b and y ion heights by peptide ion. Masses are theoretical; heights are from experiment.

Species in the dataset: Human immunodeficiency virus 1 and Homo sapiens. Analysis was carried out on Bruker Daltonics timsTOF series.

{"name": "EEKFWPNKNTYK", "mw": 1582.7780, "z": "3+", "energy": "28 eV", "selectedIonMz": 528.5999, "msms": [[411.224, 40.5, "y3"], [432.732, 95.5, "y7(2+)"], [525.267, 38.2, "y4"], [525.772, 48.3, "y8(2+)"], [587.288, 51.7, "b9(2+)"], [599.306, 74.2, "y9(2+)"], [637.812, 66.3, "b10(2+)"], [653.362, 49.4, "y5"], [663.354, 100.0, "y10(2+)"], [719.344, 33.7, "b11(2+)"], [720.335, 68.6, "b5"], [727.875, 54.0, "y11(2+)"], [767.405, 31.5, "y6"], [864.457, 44.9, "y7"]]}

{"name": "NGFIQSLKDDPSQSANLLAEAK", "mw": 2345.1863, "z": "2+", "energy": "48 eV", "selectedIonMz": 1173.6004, "msms": [[218.150, 28.3, "y2"], [319.140, 30.7, "b3"], [347.193, 48.8, "y3"], [418.230, 40.9, "y4"], [432.224, 53.6, "b4"], [531.314, 59.0, "y5"], [560.283, 29.1, "b5"], [644.398, 30.7, "y6"], [647.315, 27.6, "b6"], [758.441, 27.6, "y7"], [760.399, 38.6, "b7"], [829.478, 51.2, "y8"], [888.494, 39.4, "b8"], [916.510, 29.1, "y9"], [1003.521, 45.7, "b9"], [1044.568, 26.0, "y10"], [1118.548, 100.0, "b10"], [1131.600, 23.6, "y11"], [1228.653, 41.7, "y12"], [1302.632, 45.7, "b12"], [1343.680, 31.5, "y13"], [1430.691, 45.7, "b13"], [1458.707, 21.3, "y14"], [1699.886, 41.7, "y16"]]}

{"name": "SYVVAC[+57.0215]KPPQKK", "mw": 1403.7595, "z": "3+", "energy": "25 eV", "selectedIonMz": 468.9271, "msms": [[251.103, 39.2, "b2"], [275.208, 18.2, "y2"], [350.171, 25.0, "b3"], [443.252, 23.6, "y7(2+)"], [478.771, 100.0, "y8(2+)"], [500.319, 19.6, "y4"], [528.305, 31.8, "y9(2+)"], [577.839, 66.9, "y10(2+)"], [597.372, 76.4, "y5"], [659.371, 50.0, "y11(2+)"], [725.467, 27.0, "y6"], [885.497, 25.0, "y7"], [956.535, 23.6, "y8"], [1055.603, 23.6, "y9"]]}

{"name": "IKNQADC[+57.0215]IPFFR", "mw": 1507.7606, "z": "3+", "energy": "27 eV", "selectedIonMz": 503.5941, "msms": [[335.680, 36.2, "b6(2+)"], [356.229, 26.0, "b3"], [469.256, 70.8, "y3"], [566.309, 100.0, "y4"], [577.277, 30.7, "y9(2+)"], [670.352, 55.1, "b6"], [679.393, 37.8, "y5"], [698.346, 45.7, "y11(2+)"], [830.383, 21.3, "b7"], [839.423, 22.8, "y6"], [943.467, 17.3, "b8"], [954.450, 26.8, "y7"]]}